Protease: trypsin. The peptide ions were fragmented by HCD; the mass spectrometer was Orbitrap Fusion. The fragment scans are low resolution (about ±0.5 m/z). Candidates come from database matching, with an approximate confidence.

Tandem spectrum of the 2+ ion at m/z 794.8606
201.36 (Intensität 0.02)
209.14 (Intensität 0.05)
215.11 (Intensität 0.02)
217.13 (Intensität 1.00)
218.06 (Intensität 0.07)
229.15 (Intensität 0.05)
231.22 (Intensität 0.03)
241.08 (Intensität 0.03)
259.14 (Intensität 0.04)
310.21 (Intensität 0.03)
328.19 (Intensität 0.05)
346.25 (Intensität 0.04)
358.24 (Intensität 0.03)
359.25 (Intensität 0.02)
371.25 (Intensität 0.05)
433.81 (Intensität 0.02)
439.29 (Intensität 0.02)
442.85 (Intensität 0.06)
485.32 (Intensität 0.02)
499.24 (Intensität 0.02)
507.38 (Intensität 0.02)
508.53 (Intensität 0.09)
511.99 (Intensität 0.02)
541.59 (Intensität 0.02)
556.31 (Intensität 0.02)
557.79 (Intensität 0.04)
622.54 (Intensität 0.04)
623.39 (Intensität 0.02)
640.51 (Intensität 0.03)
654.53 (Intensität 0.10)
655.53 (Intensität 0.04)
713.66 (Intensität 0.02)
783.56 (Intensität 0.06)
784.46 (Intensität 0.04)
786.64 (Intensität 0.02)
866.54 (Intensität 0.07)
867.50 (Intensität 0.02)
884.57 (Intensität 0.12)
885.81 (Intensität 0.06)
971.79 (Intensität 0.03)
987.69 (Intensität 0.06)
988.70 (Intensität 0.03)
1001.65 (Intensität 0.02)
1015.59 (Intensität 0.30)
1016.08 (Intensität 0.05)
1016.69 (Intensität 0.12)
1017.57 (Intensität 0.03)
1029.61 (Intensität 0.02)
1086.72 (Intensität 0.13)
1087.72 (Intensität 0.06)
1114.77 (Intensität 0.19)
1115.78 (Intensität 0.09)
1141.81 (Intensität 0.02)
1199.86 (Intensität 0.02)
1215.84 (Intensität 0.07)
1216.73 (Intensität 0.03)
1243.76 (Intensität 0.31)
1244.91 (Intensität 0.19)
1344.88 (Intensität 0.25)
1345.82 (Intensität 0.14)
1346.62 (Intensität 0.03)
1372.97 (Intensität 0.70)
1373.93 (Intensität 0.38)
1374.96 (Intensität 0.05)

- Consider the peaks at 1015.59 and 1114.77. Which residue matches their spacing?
  The gap is 99.18, which matches valine (V), residue mass 99.07.

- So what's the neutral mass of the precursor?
  It is 1587.707 Da, since (m/z − 1.00728) × 2 gives that value.

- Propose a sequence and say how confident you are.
  VDRPADETMVEEPT
ID confidence: 99%

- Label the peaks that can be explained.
  217.13 y2+; 346.25 y3+; 371.25 b3+; 654.53 b6+; 783.56 b7+; 884.57 b8+; 1015.59 b9+; 508.53 b9++; 1114.77 b10+; 1243.76 b11+; 1372.97 b12+; 866.54 b8-H2O+; 987.69 a9+; 1086.72 a10+; 1215.84 a11+; 1344.88 a12+; 655.53 b6+ isotope; 784.46 b7+ isotope; 1115.78 b10+ isotope; 1244.91 b11+ isotope; 1373.93 b12+ isotope

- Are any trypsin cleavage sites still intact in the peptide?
  No missed cleavages.